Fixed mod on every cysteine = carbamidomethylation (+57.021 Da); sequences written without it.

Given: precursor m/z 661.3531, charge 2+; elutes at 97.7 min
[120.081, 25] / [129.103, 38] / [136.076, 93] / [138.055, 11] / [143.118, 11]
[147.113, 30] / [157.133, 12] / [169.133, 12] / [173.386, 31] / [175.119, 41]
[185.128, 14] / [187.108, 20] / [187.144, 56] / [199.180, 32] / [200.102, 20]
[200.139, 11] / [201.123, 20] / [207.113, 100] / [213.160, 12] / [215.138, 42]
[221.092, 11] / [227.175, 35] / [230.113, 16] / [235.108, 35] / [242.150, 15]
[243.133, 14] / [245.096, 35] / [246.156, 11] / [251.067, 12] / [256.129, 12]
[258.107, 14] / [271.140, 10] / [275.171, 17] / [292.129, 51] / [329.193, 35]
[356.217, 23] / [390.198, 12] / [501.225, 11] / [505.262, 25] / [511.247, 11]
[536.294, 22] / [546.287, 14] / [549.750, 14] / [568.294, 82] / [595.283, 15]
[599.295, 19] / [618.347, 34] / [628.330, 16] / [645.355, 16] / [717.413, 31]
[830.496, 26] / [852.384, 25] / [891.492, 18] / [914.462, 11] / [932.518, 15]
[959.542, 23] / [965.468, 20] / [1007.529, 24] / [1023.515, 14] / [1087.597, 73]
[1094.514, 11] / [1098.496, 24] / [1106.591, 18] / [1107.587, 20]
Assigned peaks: 147.113 y1 +K, 275.171 y3 +GA, 505.262 y5 +TE, 618.347 y6 +L, 717.413 y7 +V, 830.496 y8 +I, 959.542 y9 +E, 1087.597 y11 +GA, 235.108 b2 +AY, 292.129 b3 +G, 129.103 y1-H2O, 200.139 y2-H2O, 201.123 y2-NH3, 207.113 a2, 258.107 int. GAE, 136.076 imm Y
Candidates, best first:
* AYGAEIVLTEGAK (confidence 50%)
* AYGAELVLTEGAK (confidence 50%)
Neutral mass: 1320.692 Da

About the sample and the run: Recorded for this sample: organism: human gut microbiota; material: fecal microbes (stool). Cleaved with trypsin. How were the spectra acquired? On Orbitrap Fusion, using HCD.